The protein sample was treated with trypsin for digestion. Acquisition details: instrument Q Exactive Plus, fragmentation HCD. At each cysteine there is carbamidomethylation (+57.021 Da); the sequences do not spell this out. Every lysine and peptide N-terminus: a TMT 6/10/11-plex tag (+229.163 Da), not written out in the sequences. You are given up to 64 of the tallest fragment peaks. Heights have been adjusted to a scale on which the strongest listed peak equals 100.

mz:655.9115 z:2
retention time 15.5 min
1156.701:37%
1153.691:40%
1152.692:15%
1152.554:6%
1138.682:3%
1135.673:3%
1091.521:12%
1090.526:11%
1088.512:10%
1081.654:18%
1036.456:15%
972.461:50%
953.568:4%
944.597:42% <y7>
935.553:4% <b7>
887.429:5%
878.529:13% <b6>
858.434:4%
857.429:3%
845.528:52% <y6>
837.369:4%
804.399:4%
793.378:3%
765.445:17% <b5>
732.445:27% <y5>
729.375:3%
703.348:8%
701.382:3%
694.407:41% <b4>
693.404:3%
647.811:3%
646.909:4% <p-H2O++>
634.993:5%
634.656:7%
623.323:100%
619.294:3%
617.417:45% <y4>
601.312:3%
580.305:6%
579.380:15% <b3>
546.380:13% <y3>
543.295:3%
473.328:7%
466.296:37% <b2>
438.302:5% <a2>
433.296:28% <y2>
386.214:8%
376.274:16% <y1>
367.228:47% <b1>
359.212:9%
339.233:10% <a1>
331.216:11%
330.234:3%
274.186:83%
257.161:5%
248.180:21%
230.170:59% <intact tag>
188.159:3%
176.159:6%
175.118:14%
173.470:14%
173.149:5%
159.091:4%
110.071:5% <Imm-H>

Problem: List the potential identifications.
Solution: {"HVIDAIGK": 0.99}
Looks chimeric with: EM(ox)TWQDVR, charge 2, m/z 655.32; its peaks: 175.118 is y1; 274.186 is y2; 703.348 is y5; 793.378 is b4; 804.399 is y6; 1036.456 is b6